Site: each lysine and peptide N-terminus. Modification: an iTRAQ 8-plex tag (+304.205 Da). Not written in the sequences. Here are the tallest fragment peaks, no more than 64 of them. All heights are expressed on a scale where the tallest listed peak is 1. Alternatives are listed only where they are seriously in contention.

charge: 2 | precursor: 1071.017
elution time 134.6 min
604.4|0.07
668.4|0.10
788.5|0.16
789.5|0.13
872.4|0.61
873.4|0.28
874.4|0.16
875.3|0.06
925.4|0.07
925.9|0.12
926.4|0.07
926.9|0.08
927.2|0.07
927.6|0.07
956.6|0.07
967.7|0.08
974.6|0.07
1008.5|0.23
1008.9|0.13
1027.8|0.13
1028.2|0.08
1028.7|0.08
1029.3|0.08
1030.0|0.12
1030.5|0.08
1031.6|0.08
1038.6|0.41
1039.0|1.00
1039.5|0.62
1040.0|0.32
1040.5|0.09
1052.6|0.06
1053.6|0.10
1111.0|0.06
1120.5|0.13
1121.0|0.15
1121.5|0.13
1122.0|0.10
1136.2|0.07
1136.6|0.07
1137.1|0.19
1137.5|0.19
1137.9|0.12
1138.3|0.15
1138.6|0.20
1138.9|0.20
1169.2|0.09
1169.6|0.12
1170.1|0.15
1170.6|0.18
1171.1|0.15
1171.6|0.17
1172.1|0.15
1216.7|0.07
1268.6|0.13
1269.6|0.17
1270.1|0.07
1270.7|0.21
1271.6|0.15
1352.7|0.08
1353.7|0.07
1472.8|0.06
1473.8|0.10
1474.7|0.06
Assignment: M[Oxidation]TDQEAIEDLWQWR (tentative, 55%); something unlisted (tentative, 45%)
Identified fragments: 668.4 b3, 788.5 y5, 925.4 b5, 1216.7 y9, 1473.8 y11, 1474.7 y11 M+1

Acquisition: Taxon: Rattus norvegicus. Anti-Flag magnetic bead IP, acidic elution, trypsin digestion, iTRAQ 6-plex labelling, pooled, C18 desalting and high-pH reversed-phase fractionation; nano-LC C18 on Orbitrap Fusion with SPS-MS3 quantification. Experimental condition: strain: Sprague Dawley; material: primary neonatal cardiomyocytes; treatment: anti-Flag immunoprecipitation; medium: DMEM/F12 with 10% fetal bovine serum; mixed conditions: 3 Flag-MEF2A transfected and 3 non-transfected control IPs. For digestion, trypsin was used. Instrument: Orbitrap Fusion, CID. Fragment m/z values are accurate only to about 0.5.